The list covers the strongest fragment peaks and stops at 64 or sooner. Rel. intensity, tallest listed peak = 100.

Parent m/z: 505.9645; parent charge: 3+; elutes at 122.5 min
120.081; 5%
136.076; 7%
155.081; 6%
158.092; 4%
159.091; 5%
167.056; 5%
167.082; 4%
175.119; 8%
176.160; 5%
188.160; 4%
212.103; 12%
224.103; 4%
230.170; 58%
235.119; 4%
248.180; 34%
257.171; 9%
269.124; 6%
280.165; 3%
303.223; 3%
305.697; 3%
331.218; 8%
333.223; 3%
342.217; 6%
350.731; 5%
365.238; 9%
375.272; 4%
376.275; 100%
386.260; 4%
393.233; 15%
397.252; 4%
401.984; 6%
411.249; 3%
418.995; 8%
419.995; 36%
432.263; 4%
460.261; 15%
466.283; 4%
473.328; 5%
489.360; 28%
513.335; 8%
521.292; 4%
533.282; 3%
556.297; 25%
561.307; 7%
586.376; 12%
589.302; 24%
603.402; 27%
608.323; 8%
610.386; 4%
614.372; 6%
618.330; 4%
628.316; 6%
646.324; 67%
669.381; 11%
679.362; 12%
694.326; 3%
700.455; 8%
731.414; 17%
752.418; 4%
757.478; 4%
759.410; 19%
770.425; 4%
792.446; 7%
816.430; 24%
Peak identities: y1+ +K(+229.16) 376.275 | y2+ +I 489.360 | y3+ +N 603.402 | y4+ +P 700.455 | y4++ 350.731 | y5+ +G 757.478 | b1+ +(+229.16)-T 331.218 | b2+ +E 460.261 | b3+ +E 589.302 | b4+ +G 646.324 | b5+ +L 759.410 | b6+ +G 816.430 | y3-NH3+ 586.376 | y4-NH3++ 342.217 | b4-H2O+ 628.316 | a1+ 303.223 | a2+ 432.263 | a3+ 561.307 | a4+ 618.330 | a5+ 731.414 | internal GP 155.081 | internal PN 212.103 | internal GPN 269.124 | tag ion 230.170
Best candidate: (+229.16)-TEEGLGPNIK(+229.16) - very strong
Chemical formula: C61[13C]8H116N14[15N]2O21; Calculated mass: 1514.8710 Da; Mass error: +0.4 ppm; Share of listed intensity explained: 61%; Protein: Dolichyl-diphosphooligosaccharide--protein glycosyltransferase subunit STT3B (STT3B, Q8TCJ2); Protein positions: 527-536; Organism: Homo sapiens; Measured neutral mass: 1514.872 Da

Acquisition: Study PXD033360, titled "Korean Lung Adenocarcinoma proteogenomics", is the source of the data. The sample is from Homo sapiens. Conditions of this sample: material: lung tissue; clinical group: never-smoker lung adenocarcinoma without EGFR or ALK alteration; extract: tryptic peptides, high-pH reversed-phase fraction, global proteome; fraction: 8. The digesting enzyme was trypsin. Mass spectrometer: Q Exactive. Fragmentation method: HCD.